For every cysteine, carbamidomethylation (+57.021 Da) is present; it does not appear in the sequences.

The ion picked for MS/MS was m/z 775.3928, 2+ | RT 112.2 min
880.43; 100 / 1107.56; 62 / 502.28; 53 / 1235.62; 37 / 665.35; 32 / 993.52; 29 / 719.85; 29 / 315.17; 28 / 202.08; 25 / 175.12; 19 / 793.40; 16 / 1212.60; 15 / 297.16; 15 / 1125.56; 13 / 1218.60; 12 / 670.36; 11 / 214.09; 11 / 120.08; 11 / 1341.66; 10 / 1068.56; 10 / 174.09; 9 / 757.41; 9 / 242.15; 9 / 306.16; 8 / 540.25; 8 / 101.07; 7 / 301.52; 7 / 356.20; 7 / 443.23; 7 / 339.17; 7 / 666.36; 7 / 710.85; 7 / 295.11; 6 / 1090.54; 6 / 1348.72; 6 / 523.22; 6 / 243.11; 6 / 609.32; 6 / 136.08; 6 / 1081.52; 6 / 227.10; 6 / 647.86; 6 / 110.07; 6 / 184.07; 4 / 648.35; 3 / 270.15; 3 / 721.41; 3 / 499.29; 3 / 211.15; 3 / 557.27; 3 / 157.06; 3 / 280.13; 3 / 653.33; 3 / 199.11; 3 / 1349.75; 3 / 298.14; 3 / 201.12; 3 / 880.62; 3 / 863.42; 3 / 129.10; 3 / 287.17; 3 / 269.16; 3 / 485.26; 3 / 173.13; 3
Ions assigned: 101.07 immonium Q, 136.08 immonium Y, 173.13 int. SL-CO, 174.09 a2, 175.12 y1, 184.07 b2-H2O, 201.12 int. SL, 202.08 b2, 242.15 int. LQ, 243.11 int. QN, 287.17 a3, 297.16 b3-H2O, 298.14 b3-NH3, 306.16 y2, 315.17 b3, 485.26 y4-NH3, 502.28 y4, 540.25 b5-NH3, 557.27 b5, 665.35 y5, 670.36 b6, 793.40 y6, 880.43 y7, 993.52 y8, 1090.54 y9-NH3, 1107.56 y9, 1218.60 y10-NH3, 1235.62 y10, 1348.72 y11
Best match: NSLQNLSQYPVMR [confident]
Modified residues: none
Calculated monoisotopic mass: 1548.7719 Da
Mass error: -0.5 ppm
Bonds covered: 10 of 12
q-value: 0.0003
Observed mass: 1548.771 Da

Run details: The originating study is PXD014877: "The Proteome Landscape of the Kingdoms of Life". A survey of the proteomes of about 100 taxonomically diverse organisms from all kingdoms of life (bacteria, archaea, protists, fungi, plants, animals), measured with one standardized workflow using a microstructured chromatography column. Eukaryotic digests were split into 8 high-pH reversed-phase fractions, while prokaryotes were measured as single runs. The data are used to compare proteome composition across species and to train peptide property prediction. The sample: organism: Gallus gallus; fraction: high-pH fraction 7. Digest: trypsin. Acquisition: HCD on Q Exactive.